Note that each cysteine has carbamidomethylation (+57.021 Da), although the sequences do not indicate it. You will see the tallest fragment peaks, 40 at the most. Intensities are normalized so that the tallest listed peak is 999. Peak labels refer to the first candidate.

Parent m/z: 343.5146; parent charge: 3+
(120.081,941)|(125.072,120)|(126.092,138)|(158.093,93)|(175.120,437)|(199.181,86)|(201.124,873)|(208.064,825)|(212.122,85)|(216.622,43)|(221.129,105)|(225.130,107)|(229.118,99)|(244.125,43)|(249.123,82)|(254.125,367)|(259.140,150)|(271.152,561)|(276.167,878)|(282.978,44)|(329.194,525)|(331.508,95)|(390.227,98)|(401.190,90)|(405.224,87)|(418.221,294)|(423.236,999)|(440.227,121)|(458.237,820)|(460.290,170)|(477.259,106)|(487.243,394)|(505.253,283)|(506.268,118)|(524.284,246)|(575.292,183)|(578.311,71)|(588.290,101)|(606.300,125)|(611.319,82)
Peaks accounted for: y1 +R = 175.120, y2 +T = 276.167, y3 +F = 423.236, y3 2+ = 212.122, y4 +T = 524.284, y5 +S = 611.319, b2 +NR = 271.152, b3 +F = 418.221, b4 +S = 505.253, b5 +T = 606.300, y1-NH3 = 158.093, y2-NH3 = 259.140, y3-H2O = 405.224, b2-NH3 = 254.125, b3-NH3 = 401.190, b4-H2O = 487.243, b4-H2O 2+ = 244.125, b5-H2O = 588.290, a3 = 390.227, a4 = 477.259, TF-CO internal = 221.129, TF internal = 249.123, Imm-F = 120.081
Putative IDs:
* NRFSTFTR, 99%
PTMs: none
Explained intensity: 60%
Taxon: Homo sapiens

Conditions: The analysed material came from Homo sapiens. The protease used was trypsin. The peptide ions were fragmented by HCD.